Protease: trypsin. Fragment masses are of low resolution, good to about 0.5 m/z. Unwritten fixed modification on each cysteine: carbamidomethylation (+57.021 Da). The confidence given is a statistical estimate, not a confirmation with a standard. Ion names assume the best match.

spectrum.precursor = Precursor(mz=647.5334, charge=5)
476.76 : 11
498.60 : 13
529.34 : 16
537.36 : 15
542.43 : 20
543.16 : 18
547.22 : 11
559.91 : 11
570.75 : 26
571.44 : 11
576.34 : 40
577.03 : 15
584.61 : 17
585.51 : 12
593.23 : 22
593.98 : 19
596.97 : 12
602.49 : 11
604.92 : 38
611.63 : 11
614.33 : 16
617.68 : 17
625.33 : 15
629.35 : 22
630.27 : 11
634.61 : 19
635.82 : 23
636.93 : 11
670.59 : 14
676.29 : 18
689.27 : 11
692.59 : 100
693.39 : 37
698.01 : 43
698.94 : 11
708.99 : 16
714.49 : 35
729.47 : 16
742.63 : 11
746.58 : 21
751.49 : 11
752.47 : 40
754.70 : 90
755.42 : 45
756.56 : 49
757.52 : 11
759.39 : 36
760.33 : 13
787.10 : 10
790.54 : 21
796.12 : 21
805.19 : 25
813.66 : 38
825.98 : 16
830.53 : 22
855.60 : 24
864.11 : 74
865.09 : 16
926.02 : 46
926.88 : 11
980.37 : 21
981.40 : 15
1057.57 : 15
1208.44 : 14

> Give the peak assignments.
[(729.47, "y6+"), (830.53, "y7+"), (1057.57, "y9+"), (692.59, "y12++"), (756.56, "y13++"), (813.66, "y14++"), (864.11, "y15++"), (576.34, "y15+++"), (714.49, "y18+++"), (752.47, "y19+++"), (571.44, "b5+"), (980.37, "b8+"), (1208.44, "b10+"), (604.92, "b10++"), (698.01, "b11++"), (754.70, "b12++"), (926.02, "b15++"), (614.33, "y5-H2O+ or y16+++"), (981.40, "b8+ 13C")]

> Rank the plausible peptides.
AELEKDYMIDWITNQVVQNITPDLEKK (99%)

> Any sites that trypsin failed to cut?
Missed after K5 and K26; count 2.

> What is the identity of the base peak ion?
m/z 692.59 is y12++: the last 12 residues (VVQNITPDLEKK), charge 2+.

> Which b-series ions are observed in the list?
b5, b8, b10, b11, b12 and b15.